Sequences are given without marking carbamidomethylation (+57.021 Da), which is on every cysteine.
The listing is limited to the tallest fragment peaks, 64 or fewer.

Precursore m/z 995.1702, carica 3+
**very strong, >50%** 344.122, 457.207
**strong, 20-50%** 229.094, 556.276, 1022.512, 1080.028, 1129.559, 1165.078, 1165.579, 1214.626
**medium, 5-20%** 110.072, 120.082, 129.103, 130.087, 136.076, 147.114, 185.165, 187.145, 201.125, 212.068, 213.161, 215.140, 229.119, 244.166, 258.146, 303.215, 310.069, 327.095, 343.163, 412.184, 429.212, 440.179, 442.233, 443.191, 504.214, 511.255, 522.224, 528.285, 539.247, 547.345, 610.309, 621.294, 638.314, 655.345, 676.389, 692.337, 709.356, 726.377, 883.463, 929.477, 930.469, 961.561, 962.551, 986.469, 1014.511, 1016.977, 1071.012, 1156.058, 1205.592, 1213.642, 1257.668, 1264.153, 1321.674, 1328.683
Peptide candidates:
1. NNDLVVAVN[Deamidated]GESVETLDHDSVVEMIRK (confidence 0.99)
Theoretical neutral mass: 2982.4604 Da; Matched intensity: 75%; Cleavages seen: 15 of 26
Assignments: 110.072 = imm(H); 129.103 = y1-H2O; 130.087 = y1-NH3; 147.114 = y1; 185.165 = int LV-CO; 187.145 = int TL-CO; 201.125 = int DL-CO; 212.068 = b2-NH3; 213.161 = int LV; 215.140 = int TL; 229.094 = b2; 229.119 = int DL; 303.215 = y2; 327.095 = b3-NH3; 343.163 = int NDL; 344.122 = b3; 429.212 = a4; 440.179 = b4-NH3; 442.233 = int NDLV; 457.207 = b4; 539.247 = b5-NH3; 547.345 = y4; 556.276 = b5; 638.314 = b6-NH3; 655.345 = b6; 676.389 = y5; 709.356 = b7-NH3; 726.377 = b7; 929.477 = y16(2+); 961.561 = y8; 1022.512 = y18(2+); 1071.012 = y19-H2O(2+); 1080.028 = y19(2+); 1129.559 = y20(2+); 1165.078 = y21(2+); 1165.579 = y21(2+) 13C; 1213.642 = y10; 1264.153 = y23(2+)

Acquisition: Material from Homo sapiens was analysed. Peptides were generated by digestion with trypsin. These are HCD spectra.